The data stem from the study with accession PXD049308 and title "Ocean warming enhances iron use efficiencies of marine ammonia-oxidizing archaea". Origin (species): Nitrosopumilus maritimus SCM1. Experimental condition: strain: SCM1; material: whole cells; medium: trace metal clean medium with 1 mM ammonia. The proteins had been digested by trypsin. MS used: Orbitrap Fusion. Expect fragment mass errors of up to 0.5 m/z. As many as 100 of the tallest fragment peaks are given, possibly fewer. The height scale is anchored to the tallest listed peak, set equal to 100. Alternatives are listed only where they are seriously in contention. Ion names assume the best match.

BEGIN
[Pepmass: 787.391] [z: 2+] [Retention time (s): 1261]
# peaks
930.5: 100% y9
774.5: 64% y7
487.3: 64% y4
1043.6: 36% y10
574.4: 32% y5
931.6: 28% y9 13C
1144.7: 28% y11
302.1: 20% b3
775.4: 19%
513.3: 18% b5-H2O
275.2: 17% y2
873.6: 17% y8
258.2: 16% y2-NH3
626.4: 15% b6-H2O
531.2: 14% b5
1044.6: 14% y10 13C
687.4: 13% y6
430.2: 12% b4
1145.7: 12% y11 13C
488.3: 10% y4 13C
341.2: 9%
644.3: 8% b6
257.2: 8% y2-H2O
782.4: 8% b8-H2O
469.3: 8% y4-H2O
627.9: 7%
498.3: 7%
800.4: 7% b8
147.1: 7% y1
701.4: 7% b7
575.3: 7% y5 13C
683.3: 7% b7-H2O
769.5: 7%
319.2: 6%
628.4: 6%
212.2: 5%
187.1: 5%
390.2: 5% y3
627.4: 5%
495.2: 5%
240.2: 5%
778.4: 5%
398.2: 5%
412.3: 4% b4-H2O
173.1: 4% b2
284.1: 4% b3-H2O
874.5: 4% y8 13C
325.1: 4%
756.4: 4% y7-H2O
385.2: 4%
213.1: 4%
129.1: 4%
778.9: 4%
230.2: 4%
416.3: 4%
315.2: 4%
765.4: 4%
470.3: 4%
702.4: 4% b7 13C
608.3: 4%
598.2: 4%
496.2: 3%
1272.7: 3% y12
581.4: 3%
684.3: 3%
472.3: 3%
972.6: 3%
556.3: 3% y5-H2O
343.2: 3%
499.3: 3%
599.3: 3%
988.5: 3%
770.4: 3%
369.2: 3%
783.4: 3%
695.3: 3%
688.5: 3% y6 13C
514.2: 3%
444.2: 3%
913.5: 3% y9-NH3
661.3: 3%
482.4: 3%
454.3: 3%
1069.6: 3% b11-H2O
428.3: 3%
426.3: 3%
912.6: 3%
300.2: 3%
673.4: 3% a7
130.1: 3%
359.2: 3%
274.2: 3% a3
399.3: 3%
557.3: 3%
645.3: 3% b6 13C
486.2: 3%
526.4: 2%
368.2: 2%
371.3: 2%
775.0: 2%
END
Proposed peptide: DGEQTLGVSLSPDQK
Confidence in the match: 99%
Could also be: none close
PTMs: none; Explained intensity: 74%; Backbone bonds with an ion: 13 of 14; Source protein: 2-isopropylmalate synthase (Nmar_1070, A9A4I8); Residues: 13-27; Order not fixed by the main ion series: D1-G2